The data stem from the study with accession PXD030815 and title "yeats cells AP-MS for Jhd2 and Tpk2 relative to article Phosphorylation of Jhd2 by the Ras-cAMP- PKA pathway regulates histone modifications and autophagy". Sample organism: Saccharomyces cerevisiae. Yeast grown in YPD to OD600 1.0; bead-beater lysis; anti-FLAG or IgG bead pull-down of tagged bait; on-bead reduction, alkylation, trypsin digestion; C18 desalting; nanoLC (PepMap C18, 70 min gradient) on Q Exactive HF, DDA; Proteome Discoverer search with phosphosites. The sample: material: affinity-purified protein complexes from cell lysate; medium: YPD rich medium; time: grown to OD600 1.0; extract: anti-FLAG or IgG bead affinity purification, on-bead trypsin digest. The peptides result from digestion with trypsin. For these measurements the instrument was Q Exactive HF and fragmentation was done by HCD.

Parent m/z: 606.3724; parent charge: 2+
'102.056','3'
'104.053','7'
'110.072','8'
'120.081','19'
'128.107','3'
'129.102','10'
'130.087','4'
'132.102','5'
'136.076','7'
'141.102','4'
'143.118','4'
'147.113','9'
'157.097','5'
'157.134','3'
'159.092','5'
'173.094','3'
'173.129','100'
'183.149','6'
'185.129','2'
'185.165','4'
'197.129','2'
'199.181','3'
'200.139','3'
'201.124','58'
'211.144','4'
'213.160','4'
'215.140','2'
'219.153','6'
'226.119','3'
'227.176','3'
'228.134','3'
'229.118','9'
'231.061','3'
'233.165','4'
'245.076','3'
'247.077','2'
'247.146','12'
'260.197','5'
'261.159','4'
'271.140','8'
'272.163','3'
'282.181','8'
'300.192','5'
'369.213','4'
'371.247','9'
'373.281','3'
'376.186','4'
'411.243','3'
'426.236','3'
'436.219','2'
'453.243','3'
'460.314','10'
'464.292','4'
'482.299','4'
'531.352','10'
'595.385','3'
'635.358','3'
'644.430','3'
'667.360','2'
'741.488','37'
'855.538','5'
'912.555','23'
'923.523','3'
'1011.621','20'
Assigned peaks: 147.11 y1 +K; 260.20 y2 +L; 373.28 y3 +L; 460.31 y4 +S; 531.35 y5 +A; 644.43 y6 +I; 741.49 y7 +P; 371.25 y7 2+; 855.54 y8 +N; 912.56 y9 +G; 1011.62 y10 +V; 201.12 b2 +SI; 300.19 b3 +V; 129.10 y1-H2O; 130.09 y1-NH3; 282.18 b3-H2O; 453.24 b5-H2O; 173.13 a2; 157.10 internal-VG; 157.13 internal-IA-CO; 183.15 internal-PI-CO; 185.13 internal-IA; 185.17 internal-IV-CO; 199.18 internal-LL-CO; 211.14 internal-PI; 213.16 internal-IV; 227.18 internal-LL; 271.14 internal-VGN; 369.21 internal-PIAS; 482.30 internal-PIASL; 595.39 internal-PIASLL
Suggested sequence: SIVGNPIASLLK, 99%
PTMs: none; Elemental formula: C55H98N14O16; Theoretical neutral mass: 1210.7285 Da; Mass error: +1.4 ppm; Share of listed intensity explained: 71%; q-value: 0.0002; Peptide ends: one end was not made by the enzyme